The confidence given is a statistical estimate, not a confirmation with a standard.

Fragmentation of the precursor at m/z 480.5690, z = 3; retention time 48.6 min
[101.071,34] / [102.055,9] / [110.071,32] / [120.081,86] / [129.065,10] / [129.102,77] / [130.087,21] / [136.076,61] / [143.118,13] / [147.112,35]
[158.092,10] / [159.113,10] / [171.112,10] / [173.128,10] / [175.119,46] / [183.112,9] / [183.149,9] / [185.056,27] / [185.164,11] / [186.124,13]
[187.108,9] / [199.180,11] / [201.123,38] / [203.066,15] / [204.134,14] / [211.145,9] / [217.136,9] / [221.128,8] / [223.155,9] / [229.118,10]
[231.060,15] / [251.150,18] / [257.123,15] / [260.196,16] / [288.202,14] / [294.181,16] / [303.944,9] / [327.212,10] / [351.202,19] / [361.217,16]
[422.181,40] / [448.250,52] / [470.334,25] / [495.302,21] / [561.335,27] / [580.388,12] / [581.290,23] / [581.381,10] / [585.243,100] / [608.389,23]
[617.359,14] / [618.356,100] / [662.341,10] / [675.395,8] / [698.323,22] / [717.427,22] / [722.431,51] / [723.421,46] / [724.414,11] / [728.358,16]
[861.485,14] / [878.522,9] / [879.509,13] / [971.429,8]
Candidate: GAQVLDSAIYSC(cam)R
Confidence: confident
Precursor mass error: -1.6 ppm | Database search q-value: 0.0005 | From protein: Obscurin (Obscn, A2AAJ9) | Protein's organism: Mus musculus | Observed mass: 1438.685 Da
Peak assignments:
- a2, 101.07
- b2, 129.07
- imm Y, 136.08
- y1-NH3, 158.09
- y1, 175.12
- b3, 257.12
- y3, 422.18
- y4, 585.24
- y5, 698.32
- y8, 971.43

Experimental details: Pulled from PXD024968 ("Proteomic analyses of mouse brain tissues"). Organism: Mus musculus. Proteins were proteolysed with trypsin. Which instrument and fragmentation? Q Exactive HF and HCD.